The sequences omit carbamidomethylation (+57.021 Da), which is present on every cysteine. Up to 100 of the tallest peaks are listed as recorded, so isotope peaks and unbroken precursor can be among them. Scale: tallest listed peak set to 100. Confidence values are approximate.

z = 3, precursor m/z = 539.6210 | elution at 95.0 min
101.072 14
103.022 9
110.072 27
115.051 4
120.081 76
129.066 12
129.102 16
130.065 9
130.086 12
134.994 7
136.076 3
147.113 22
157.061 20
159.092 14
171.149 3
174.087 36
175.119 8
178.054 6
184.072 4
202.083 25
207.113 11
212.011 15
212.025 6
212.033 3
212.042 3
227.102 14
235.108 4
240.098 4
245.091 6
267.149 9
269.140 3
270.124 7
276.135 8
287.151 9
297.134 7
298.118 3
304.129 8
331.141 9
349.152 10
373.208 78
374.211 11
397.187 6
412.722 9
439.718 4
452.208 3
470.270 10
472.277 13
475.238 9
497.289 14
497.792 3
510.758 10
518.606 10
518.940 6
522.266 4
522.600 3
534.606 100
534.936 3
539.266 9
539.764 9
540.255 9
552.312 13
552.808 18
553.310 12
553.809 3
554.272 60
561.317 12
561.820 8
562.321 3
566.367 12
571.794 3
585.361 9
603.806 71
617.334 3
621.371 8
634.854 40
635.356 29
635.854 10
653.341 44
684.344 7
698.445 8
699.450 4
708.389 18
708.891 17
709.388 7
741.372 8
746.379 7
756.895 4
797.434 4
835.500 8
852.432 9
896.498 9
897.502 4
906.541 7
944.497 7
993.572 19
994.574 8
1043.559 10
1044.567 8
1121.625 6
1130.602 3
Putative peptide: NSFFQSAHLIVPEK - confident, 99%
PTMs: none; Elemental formula: C75H113N19O21; Precursor error: +3.3 ppm; Backbone bonds with an ion: 11 of 13; Residues the ladder does not order: N1-S2, P12-E13
Fragment matches:
ion	m/z
y1 +K	147.113
y3 +PE	373.208
y4 +V	472.277
y5 +I	585.361
y6 +L	698.445
y7 +H	835.500
y8 +A	906.541
y9 +S	993.572
y9(2+)	497.289
y10 +Q	1121.625
y10(2+)	561.317
y11(2+) +F	634.854
y12(2+) +F	708.389
b2 +NS	202.083
b3 +F	349.152
y1-H2O	129.102
y1-NH3	130.086
y10-H2O(2+)	552.312
y10-NH3(2+)	552.808
b2-H2O	184.072
b3-H2O	331.141
a2	174.087
int SF-CO	207.113
int PE	227.102
int SF	235.108
int FQ	276.135
imm. Q	101.072
imm. H	110.072
imm. F	120.081
y3 M+1	374.211
y9(2+) M+1	497.792
y10-NH3(2+) M+1	553.310
y10-NH3(2+) M+2	553.809
y10(2+) M+1	561.820
y10(2+) M+2	562.321
y11(2+) M+1	635.356
y11(2+) M+2	635.854
y6 M+1	699.450
y12(2+) M+1	708.891
y12(2+) M+2	709.388
y9 M+1	994.574

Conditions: The sample was obtained from Homo sapiens. Recorded for this sample: strain: U2OS; material: cells; method: Q Exactive HF. Digestion was done with trypsin. The peptide ions were fragmented by HCD.